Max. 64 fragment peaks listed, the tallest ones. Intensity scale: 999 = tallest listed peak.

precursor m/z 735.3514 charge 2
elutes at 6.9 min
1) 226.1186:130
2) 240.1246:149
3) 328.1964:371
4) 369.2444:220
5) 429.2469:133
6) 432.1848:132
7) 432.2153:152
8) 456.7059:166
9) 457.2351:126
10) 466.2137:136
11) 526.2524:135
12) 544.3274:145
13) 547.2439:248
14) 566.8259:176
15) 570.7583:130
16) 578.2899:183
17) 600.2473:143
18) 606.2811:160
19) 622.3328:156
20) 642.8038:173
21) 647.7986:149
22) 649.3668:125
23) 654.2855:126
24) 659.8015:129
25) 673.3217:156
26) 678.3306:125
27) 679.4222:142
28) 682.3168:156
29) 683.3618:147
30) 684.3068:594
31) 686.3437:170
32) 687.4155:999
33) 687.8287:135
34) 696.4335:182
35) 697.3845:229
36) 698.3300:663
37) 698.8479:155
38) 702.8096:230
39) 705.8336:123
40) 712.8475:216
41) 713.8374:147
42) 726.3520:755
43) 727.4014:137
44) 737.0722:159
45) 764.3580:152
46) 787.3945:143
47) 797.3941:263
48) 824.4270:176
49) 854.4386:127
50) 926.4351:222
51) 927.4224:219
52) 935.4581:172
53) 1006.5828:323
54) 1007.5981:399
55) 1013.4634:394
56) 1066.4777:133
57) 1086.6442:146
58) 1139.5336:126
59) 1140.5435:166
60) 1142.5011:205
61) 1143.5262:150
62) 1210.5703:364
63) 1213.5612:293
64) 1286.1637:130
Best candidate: K[+57.0215]AAESELHDAADR [0.85]
Formula: C59H96N20O24
Calculated mass: 1468.6906 Da
Precursor error: -1.6 ppm
Explained intensity: 31%
Backbone bonds with an ion: 9 of 12
Neutral mass: 1468.688 Da
Fragment assignments:
328.20	b3+
429.25	a4+
432.22	y4+
457.24	b4+
526.25	b5-H2O+
547.24	y5+
642.80	y12++
673.32	b6+
684.31	y6+
726.35	prec-H2O++
797.39	y7+
926.44	y8+
1013.46	y9+
1142.50	y10+
1213.56	y11+

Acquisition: The sample was sourced from Adineta vaga. Sample conditions: material: whole animal soluble protein extract. Protease: trypsin. What were the spectra measured on? timsTOF Pro.